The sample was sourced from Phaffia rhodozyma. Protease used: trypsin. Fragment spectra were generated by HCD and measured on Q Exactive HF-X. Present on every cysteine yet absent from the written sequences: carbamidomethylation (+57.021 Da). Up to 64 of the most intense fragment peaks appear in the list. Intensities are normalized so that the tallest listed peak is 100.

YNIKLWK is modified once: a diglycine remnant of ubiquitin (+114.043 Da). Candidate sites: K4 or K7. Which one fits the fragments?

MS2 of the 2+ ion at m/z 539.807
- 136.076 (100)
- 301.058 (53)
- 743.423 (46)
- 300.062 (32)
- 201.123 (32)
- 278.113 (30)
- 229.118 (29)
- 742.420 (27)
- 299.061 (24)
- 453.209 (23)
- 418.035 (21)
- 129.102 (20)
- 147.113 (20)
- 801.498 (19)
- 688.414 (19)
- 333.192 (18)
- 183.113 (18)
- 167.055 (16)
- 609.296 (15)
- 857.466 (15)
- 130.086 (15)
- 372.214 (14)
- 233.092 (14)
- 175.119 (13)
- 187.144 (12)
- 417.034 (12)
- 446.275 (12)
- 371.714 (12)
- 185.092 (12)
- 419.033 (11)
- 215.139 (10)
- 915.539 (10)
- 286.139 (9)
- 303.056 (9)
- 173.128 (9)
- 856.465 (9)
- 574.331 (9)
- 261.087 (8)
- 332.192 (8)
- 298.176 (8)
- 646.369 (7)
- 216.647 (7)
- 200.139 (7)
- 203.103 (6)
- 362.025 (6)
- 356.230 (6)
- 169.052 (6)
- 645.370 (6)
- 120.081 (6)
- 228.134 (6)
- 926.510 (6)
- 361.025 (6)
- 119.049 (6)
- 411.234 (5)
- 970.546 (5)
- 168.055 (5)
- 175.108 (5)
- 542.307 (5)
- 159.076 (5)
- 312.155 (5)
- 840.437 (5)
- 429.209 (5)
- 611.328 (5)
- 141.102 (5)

The site turns out to be K4: YNIK[GG]LWK. On the basis of y1 at 147.113, y2 at 333.192 and y3 at 446.275, the site that fits is K4, not K7.

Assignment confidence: 99%
Peak assignments:
  129.102 y1-H2O
  130.086 y1-NH3
  136.076 imm Y
  147.113 y1
  261.087 b2-NH3
  278.113 b2
  333.192 y2
  446.275 y3
  542.307 K[GG]LW internal
  688.414 y4
  801.498 y5
  915.539 y6